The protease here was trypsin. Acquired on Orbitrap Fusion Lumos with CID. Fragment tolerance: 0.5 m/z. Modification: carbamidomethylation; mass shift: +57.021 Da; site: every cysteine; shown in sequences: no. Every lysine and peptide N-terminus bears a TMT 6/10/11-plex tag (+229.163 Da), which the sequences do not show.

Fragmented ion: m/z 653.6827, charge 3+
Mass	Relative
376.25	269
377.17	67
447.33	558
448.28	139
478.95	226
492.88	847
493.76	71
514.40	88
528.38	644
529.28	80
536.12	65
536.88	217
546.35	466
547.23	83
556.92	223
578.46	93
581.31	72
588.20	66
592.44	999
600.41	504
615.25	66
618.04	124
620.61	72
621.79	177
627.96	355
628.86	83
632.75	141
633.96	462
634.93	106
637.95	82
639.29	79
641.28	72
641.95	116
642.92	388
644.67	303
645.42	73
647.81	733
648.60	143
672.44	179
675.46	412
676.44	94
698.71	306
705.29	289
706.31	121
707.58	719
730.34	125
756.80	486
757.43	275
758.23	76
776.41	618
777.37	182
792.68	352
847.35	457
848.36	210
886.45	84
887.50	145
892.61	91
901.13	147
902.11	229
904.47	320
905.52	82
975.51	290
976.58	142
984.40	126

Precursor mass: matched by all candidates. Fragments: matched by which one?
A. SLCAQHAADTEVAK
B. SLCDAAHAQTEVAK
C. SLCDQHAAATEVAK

Answer: B, SLCDAAHAQTEVAK.

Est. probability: 0.99
Assigned peaks: y1 = 376.25 | y2 = 447.33 | y3 = 546.35 | y4 = 675.46 | y5 = 776.41 | y6 = 904.47 | y7 = 975.51 | y8²⁺ = 556.92 | y10²⁺ = 627.96 | b4 = 705.29 | b6 = 847.35 | b7 = 984.40 | b7²⁺ = 492.88 | b8²⁺ = 528.38 | b10²⁺ = 642.92 | b11²⁺ = 707.58 | b12²⁺ = 756.80 | b13²⁺ = 792.68 | y6-H2O = 886.45 | y6-NH3 = 887.50 | y9²⁺ or b9²⁺ = 592.44 | p-H2O³⁺ = 647.81 | y1 isotope = 377.17 | y2 isotope = 448.28 | y3 isotope = 547.23 | y4 isotope = 676.44 | b4 isotope = 706.31 | y5 isotope = 777.37 | b6 isotope = 848.36 | y6 isotope = 905.52 | y7 isotope = 976.58